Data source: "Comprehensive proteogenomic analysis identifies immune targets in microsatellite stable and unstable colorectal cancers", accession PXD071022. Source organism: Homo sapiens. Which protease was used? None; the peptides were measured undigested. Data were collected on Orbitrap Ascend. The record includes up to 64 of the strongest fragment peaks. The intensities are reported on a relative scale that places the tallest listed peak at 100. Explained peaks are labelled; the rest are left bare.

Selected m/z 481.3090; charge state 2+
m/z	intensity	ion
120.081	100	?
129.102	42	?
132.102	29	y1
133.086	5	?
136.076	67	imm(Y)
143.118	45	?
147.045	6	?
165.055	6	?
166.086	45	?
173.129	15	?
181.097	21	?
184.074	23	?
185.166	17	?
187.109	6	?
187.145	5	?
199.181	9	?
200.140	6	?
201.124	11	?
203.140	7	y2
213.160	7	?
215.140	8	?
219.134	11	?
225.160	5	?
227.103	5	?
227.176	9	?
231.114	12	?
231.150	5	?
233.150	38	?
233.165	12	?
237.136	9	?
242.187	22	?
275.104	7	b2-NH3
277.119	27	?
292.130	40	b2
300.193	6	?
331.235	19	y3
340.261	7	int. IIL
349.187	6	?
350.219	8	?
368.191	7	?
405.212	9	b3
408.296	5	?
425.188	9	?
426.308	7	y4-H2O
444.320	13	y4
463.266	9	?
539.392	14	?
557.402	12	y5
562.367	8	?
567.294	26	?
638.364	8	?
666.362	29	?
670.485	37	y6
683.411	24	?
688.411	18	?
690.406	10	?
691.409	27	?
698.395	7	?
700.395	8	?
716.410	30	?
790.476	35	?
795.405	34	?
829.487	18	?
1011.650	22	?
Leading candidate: YQIILKAL
Match confidence: almost certain
Other possibilities: -
Monoisotopic mass: 960.6008 Da
Precursor error: +2.7 ppm
Explained intensity: 22%
Cleavages seen: 6 of 7
Protein match: Calpain-1 catalytic subunit (CAPN1, P07384)
Measured neutral mass: 960.603 Da